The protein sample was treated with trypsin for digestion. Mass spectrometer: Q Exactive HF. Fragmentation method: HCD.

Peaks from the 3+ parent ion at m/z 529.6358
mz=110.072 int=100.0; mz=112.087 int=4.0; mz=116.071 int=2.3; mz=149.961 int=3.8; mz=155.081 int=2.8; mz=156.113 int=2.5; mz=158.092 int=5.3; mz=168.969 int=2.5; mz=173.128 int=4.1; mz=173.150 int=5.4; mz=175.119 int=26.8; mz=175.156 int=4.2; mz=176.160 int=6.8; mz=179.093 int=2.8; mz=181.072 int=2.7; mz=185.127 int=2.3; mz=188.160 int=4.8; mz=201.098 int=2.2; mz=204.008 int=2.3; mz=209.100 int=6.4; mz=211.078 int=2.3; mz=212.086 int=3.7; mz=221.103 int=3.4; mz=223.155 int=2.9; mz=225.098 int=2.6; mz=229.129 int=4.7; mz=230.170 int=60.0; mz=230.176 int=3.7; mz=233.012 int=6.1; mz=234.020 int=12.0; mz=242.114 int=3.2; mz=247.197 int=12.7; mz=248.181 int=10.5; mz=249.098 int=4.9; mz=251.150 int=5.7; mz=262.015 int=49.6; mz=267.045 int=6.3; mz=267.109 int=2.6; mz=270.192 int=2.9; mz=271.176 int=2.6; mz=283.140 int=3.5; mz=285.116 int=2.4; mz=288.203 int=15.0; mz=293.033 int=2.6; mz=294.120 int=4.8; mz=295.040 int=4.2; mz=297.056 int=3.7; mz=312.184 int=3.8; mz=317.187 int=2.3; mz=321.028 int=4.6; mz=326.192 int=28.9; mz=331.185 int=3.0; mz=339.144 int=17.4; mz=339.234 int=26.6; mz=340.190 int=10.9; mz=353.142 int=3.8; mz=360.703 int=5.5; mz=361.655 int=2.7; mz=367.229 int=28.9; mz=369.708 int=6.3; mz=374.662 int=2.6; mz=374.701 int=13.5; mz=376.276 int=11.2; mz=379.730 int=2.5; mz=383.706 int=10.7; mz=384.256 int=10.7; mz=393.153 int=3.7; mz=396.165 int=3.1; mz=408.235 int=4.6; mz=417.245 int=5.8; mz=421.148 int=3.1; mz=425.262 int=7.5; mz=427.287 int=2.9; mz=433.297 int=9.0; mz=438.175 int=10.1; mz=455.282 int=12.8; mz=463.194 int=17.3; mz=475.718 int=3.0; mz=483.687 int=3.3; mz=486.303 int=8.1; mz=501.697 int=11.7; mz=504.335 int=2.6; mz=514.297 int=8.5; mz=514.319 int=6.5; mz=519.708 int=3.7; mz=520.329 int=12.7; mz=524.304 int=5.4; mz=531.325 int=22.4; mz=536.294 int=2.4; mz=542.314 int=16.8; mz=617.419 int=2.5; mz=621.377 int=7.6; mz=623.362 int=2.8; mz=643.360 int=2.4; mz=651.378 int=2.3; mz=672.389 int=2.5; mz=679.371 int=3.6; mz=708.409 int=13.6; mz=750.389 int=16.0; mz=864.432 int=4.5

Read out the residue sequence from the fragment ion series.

In neutral form, the 3+ precursor at m/z 529.6358 has a mass of 1585.886 Da.

From the C-terminus, the y series, with water plus one proton (19.018) as its origin:
y1 376.276: +357.258 = K(+229.16)
y2 433.297: +57.021 = G
y3 520.329: +87.032 = S
y4 621.377: +101.048 = T
y5 708.409: +87.032 = S
MH+ exceeds the last y ion by 878.48, corresponding to an unassigned stretch

b series | from N-terminus | start H+ (1.007):
b2 455.282: +454.275 = maybe P + Q, after taking off the terminal +229.16; order not shown
b3 542.314: +87.032 = S
b4 679.371: +137.057 = H

From b 679.371, y 708.409 and the neutral mass: 200.12 = maybe L/I + S, or T + V; order not shown

That gives {454.275}SH{200.12}STSGK[TMT6plex]; these steps do not settle the rest.

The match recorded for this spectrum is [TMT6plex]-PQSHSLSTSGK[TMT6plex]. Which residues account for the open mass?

- [TMT6plex]-PQ: calculated 454.274, observed 454.275
- SL: calculated 200.116, observed 200.12
Calculated mass 1585.883 Da; observed 1585.886 Da.

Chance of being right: 99%
Peaks accounted for: imm. H at 110.072, whole tag at 230.170, b4-H2O^2 at 331.185, b4^2 at 340.190, b5-H2O^2 at 374.701, y1 at 376.276, b5^2 at 383.706, a2 at 427.287, y2 at 433.297, b2 at 455.282, a3 at 514.319, y3 at 520.329, b3-H2O at 524.304, b3 at 542.314, y4 at 621.377, a4 at 651.378, b4 at 679.371, y5 at 708.409